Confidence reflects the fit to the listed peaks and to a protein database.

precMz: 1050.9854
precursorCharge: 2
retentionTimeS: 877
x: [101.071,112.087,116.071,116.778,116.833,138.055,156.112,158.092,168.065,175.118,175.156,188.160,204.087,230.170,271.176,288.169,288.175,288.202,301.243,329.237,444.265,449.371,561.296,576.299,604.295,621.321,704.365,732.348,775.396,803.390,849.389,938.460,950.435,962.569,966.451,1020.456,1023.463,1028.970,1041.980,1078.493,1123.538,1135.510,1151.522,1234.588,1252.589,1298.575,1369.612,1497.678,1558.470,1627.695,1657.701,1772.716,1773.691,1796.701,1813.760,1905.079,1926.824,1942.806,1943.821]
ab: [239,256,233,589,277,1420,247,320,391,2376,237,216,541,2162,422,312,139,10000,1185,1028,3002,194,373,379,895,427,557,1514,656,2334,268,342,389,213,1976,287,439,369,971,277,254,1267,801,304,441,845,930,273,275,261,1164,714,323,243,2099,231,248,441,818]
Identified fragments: {"imm. Q": 101.071, "imm. R-NH3": 112.087, "y1-NH3+": 158.092, "y1+": 175.118, "tag ion": 230.170, "y2-NH3+": 271.176, "y2+": 288.202, "a1+": 301.243, "b1+": 329.237, "b2+": 444.265, "y5+": 561.296, "a3+": 576.299, "b3+": 604.295, "b4+": 732.348, "a5+": 775.396, "b5+": 803.390, "y7+": 849.389, "a6+": 938.460, "y8+": 950.435, "b6+": 966.451, "b7+": 1023.463, "precursor-H2O++": 1041.980, "y9+": 1078.493, "a8+": 1123.538, "y10+": 1135.510, "b8+": 1151.522, "b9+": 1252.589, "y11+": 1298.575, "y12+": 1369.612, "y13+": 1497.678, "b12+": 1627.695, "y14+": 1657.701, "y15+": 1772.716, "b14+": 1813.760, "b15+": 1926.824}
Putative IDs:
1) [TMT6plex]-VDC[Carbamidomethyl]QAYGQTC[Carbamidomethyl]QSADIR 0.99
Elemental formula: C82[13C]4H138N25[15N]O31S2 | Intensity explained: 82% | Bond coverage: 13 of 15 | Observed mass: 2099.956 Da

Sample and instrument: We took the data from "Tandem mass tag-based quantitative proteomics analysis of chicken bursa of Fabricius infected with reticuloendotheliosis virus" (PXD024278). The analysed material came from Gallus gallus. Experimental condition: strain: specific-pathogen-free chicken; material: bursa of Fabricius; fraction: 5. The protease here was trypsin. MS/MS on Q Exactive Plus, fragmentation by HCD.